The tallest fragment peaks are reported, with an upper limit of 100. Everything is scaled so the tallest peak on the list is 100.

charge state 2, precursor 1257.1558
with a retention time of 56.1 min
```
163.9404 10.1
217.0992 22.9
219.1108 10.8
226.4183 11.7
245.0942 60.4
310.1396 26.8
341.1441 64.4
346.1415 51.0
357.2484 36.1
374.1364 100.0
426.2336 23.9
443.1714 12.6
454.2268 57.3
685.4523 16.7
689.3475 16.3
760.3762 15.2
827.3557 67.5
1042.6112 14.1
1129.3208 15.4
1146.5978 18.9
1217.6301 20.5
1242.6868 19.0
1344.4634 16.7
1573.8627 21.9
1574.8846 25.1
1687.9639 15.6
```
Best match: (+26)-M(ox)AEPENIIAFLEADLESKLPLK (low, 40%); alternatively something else (low, 60%)
Interpreted peaks:
* 374.1364 = b3
* 827.3557 = b7
* 341.1441 = PEN internal
* 245.0942 = b2
* 454.2268 = PENI internal
* 346.1415 = a3
* 357.2484 = y3
* 310.1396 = b3-CH4SO
* 217.0992 = a2
* 1573.8627 = y14
* 1242.6868 = y11
* 685.4523 = y6
* 1042.6112 = y9
* 219.1108 = AF internal

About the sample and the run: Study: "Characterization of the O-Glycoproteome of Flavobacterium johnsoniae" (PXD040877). In terms of species, the sample is from Flavobacterium johnsoniae UW101. Conditions of this sample: strain: UW101; material: soluble fraction; extract: SDS-PAGE gel bands, trypsin digest. Cleavage enzyme: trypsin. The mass spectrometer was Orbitrap Fusion Lumos.